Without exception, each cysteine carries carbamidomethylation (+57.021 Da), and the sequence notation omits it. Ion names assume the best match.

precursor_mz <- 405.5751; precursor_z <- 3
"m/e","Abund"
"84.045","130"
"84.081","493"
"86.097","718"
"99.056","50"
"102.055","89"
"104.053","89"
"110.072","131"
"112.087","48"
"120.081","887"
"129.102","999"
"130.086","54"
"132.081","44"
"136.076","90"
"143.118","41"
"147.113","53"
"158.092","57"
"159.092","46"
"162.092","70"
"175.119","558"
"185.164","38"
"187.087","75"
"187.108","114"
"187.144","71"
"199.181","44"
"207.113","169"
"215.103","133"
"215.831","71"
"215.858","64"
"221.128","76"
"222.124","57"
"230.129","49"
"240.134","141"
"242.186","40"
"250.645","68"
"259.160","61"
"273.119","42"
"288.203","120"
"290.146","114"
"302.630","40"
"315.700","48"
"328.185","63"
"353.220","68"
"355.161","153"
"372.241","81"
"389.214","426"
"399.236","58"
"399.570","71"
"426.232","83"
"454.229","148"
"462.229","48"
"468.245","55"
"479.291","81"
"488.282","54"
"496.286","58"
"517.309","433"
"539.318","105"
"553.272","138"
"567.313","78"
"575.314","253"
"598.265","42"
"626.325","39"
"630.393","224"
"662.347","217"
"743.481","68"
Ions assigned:
- 175.12: y1
- 290.15: y2
- 389.21: y3
- 517.31: y4
- 259.16: y4++
- 630.39: y5
- 315.70: y5++
- 743.48: y6
- 372.24: y6++
- 479.29: y8++
- 187.09: b3++
- 158.09: y1-NH3
- 273.12: y2-NH3
- 250.65: y4-NH3++
- 240.13: b2-H2O
- 355.16: b3-H2O
- 454.23: b4-H2O
- 567.31: b5-H2O
- 102.06: a1
- 399.57: precursor-H2O+++
- 187.11: internal DV-CO
- 215.10: internal DV
- 242.19: internal LK
- 328.19: internal DVL
- 84.05: immonium E-H2O
- 84.08: immonium K-NH3
- 86.10: immonium L/I
- 112.09: immonium R-NH3
Call: EKDVLLKVDR 99%
Calculated monoisotopic mass: 1213.7030 Da
Matched intensity: 51%
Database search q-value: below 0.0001
Protein match: Lipase maturation factor (EmuJ_000995800, A0A068YFY9)
Protein's organism: Echinococcus multilocularis

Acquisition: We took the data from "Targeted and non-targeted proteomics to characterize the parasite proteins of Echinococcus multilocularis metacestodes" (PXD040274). Biological source: Echinococcus multilocularis. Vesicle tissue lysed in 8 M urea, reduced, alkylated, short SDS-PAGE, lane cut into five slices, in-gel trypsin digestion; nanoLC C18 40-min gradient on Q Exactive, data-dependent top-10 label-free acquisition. Sample details: material: metacestode vesicle tissue; method: nanoLC C18, Q Exactive, data-dependent label-free. Proteins were proteolysed with trypsin. Which fragmentation method? HCD.